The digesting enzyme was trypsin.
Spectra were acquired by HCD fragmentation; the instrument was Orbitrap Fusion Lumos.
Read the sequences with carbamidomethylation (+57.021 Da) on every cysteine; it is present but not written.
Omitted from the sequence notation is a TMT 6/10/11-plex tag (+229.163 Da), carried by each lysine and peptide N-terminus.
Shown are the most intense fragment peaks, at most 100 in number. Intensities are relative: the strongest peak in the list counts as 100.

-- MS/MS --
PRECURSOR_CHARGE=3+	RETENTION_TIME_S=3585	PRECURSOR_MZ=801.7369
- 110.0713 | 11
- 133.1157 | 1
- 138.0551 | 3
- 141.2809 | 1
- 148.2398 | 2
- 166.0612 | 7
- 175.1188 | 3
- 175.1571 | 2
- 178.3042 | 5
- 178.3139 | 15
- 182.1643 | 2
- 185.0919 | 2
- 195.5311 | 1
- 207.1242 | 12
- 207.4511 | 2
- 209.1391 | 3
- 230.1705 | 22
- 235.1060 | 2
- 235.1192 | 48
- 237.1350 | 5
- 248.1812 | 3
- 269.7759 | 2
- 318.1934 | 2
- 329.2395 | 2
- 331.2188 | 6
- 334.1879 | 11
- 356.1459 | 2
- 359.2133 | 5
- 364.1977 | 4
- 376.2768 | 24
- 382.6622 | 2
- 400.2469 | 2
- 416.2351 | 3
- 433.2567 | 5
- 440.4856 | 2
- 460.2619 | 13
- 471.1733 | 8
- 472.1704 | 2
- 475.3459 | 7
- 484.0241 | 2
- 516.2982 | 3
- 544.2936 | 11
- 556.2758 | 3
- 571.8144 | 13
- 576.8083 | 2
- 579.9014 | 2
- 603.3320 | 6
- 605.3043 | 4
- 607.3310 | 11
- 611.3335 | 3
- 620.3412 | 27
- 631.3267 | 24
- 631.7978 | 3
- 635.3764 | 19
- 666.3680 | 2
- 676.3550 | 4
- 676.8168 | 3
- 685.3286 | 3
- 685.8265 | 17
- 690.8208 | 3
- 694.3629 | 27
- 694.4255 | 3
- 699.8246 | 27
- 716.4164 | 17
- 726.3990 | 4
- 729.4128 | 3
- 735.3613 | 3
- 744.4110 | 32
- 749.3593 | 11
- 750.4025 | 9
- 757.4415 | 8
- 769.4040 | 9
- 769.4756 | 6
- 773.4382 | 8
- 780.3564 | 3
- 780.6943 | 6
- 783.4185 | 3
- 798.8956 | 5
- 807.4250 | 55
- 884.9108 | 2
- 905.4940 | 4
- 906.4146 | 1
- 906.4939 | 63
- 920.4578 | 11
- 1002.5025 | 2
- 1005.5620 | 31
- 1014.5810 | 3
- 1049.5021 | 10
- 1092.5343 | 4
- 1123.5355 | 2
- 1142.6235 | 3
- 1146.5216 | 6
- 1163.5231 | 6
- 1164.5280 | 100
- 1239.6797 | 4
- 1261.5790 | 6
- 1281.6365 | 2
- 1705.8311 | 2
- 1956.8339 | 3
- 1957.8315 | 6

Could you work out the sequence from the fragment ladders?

For precursor m/z 801.7369 and charge 3+: neutral mass 2402.189 Da.

y series | from C-terminus | start H2O + H+ (19.018):
y1 376.2768: +357.2590 = K(+229.16)
y2 475.3459: +99.0691 = V
y3 635.3764: +160.0305 = C(+57.02)
y4 750.4025: +115.0261 = D
y5 807.4250: +57.0225 = G
y6 906.4939: +99.0689 = V
y7 1005.5620: +99.0681 = V
y8 1142.6235: +137.0615 = H
y9 1239.6797: +97.0562 = P
Spacing between the final y ion and MH+: 1163.52 = an unread stretch

b series (read from the N-terminus; start 1.007, a proton):
b1 331.2188: +330.2115 = T with the terminal +229.16
b2 460.2619: +129.0431 = E
b3 607.3310: +147.0691 = F
b4 694.3629: +87.0319 = S
b6 920.4578: +226.0949 = tentatively E + P, order unknown
b7 1049.5021: +129.0443 = E
b8 1164.5280: +115.0259 = D
b9 1261.5790: +97.0510 = P

Partial sequence: TEFS<gap 226.0949>EDPHVVGDCVK.

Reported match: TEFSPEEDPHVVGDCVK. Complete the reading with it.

PE weighs 226.095, for the gap of 226.0949.
The peptide's calculated mass is 2402.183 Da.

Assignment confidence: confident, 99%
Marked peaks:
y_1 376.2768
y_2 475.3459
y_3 635.3764
y_3++ 318.1934
y_4 750.4025
y_5 807.4250
y_6 906.4939
y_7 1005.5620
y_8 1142.6235
y_8++ 571.8144
y_9 1239.6797
y_9++ 620.3412
b_1 331.2188
b_2 460.2619
b_3 607.3310
b_4 694.3629
b_6 920.4578
b_7 1049.5021
b_8 1164.5280
b_9 1261.5790
b_10++ 699.8246
b_11++ 749.3593
b_12++ 798.8956
b_14++ 884.9108
y_9-H2O++ 611.3335
b_4-H2O 676.3550
b_8-H2O 1146.5216
b_10-H2O++ 690.8208
a_4 666.3680
internal SP 185.0919
internal PH-CO 207.1242
internal HV-CO 209.1391
internal FS 235.1060
internal PH 235.1192
internal HV 237.1350
internal PHV 334.1879
internal PEE 356.1459
internal PHVV 433.2567
internal PEED 471.1733
internal PHVVGD 605.3043
imm(H) 110.0713
whole tag 230.1705